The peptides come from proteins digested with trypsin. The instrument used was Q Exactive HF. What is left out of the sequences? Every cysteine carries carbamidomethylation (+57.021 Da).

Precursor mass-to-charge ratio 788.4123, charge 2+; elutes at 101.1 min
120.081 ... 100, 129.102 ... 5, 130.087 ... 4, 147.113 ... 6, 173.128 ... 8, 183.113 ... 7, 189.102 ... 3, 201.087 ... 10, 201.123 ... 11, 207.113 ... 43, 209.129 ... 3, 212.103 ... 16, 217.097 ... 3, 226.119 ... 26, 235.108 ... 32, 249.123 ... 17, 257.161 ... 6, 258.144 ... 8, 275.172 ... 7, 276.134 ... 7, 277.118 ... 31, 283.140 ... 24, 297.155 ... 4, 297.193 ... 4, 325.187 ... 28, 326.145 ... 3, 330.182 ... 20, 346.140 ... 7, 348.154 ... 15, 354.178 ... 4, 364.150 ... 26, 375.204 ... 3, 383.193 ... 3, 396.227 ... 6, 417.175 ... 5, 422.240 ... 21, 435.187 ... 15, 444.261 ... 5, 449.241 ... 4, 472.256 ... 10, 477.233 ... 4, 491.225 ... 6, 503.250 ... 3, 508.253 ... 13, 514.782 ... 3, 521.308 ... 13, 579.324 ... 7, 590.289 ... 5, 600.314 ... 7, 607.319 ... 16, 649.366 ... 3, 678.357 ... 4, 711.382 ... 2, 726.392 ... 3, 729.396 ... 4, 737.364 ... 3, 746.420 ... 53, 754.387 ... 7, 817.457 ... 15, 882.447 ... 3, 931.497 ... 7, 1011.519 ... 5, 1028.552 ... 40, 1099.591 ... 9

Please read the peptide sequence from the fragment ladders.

The neutral mass of the precursor (m/z 788.4123, 2+) is 1574.810 Da.

y series, read from the C-terminus, starting from water plus a proton (19.018):
y1 147.113: +128.095 = K
y2 275.172: +128.059 = Q
y3 422.240: +147.068 = F
y4 521.308: +99.068 = V
y5 649.366: +128.058 = Q
y6 746.420: +97.054 = P
y7 817.457: +71.037 = A
y8 931.497: +114.040 = N
y9 1028.552: +97.055 = P
y10 1099.591: +71.039 = A
Last y -> MH+ (whole peptide): 476.23 = a gap that this step does not resolve

b ions, from the N-terminus, starting at a proton (1.007):
b2 201.123: +200.116 = tentatively L/I + S, or T + V, order unknown
b4 477.233: +276.110 = tentatively E + F, order unknown

What the steps support is <gap 200.116><gap 276.110>APNAPQVFQK; they leave the rest open.

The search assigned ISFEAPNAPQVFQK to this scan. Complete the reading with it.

200.116 = IS (calculated 200.116)
276.110 = FE (calculated 276.111)
The peptide's calculated mass is 1574.809 Da.

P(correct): 99%
Peaks accounted for: 147.113 y1, 275.172 y2, 422.240 y3, 521.308 y4, 649.366 y5, 746.420 y6, 817.457 y7, 931.497 y8, 1028.552 y9, 514.782 y9²⁺, 1099.591 y10, 201.123 b2, 477.233 b4, 129.102 y1-H2O, 130.087 y1-NH3, 257.161 y2-H2O, 258.144 y2-NH3, 729.396 y6-NH3, 1011.519 y9-NH3, 183.113 b2-H2O, 330.182 b3-H2O, 173.128 a2, 449.241 a4, 201.087 internal EA, 207.113 internal SF-CO, 212.103 internal PN, 217.097 internal SF-H2O, 226.119 internal PQ, 235.108 internal SF, 249.123 internal FE-CO, 276.134 internal FQ, 277.118 internal FE, 283.140 internal APN, 297.155 internal APQ, 325.187 internal PQV, 346.140 internal SFE-H2O, 348.154 internal FEA, 354.178 internal APNA, 364.150 internal SFE, 375.204 internal QVF, 396.227 internal APQV, 435.187 internal SFEA, 472.256 internal PQVF, 508.253 internal PNAPQ, 600.314 internal PQVFQ, 607.319 internal PNAPQV, 120.081 imm. F